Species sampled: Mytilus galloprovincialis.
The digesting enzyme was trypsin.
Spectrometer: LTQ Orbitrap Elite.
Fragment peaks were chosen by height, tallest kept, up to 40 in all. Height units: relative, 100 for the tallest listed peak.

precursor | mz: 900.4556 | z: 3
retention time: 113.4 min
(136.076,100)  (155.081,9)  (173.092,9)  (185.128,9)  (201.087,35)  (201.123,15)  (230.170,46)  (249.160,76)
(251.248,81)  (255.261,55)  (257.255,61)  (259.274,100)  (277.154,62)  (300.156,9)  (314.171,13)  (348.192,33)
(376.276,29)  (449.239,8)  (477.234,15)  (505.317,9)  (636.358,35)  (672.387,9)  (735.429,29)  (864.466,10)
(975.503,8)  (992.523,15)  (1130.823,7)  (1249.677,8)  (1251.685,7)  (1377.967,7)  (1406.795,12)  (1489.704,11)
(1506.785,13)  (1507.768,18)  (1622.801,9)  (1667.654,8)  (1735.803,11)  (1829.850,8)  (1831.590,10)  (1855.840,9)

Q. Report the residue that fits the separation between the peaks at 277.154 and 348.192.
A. The step is 71.038; alanine (A) has residue mass 71.037 and matches it.

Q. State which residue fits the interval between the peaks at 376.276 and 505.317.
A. A gap of 129.041 fits glutamate (E), residue mass 129.043.

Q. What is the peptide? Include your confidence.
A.
1) YLAEVTDEDGAEGK(tmt)QEVMEK(tmt) (secure)

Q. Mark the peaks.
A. immonium Y = 136.076; int(AE-CO) = 173.092; int(LA) = 185.128; int(AE) = 201.087; int(VT) = 201.123; tag ion = 230.170; a2 = 249.160; b2 = 277.154; int(AEV) = 300.156; int(LAE) = 314.171; b3 = 348.192; y1 = 376.276; a4 = 449.239; b4 = 477.234; y2 = 505.317; y3 = 636.358; int(EGK(tmt)Q) = 672.387; y4 = 735.429; y5 = 864.466; y6-NH3 = 975.503; y6 = 992.523; y8 = 1406.795

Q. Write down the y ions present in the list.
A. y1, y2, y3, y4, y5, y6 and y8.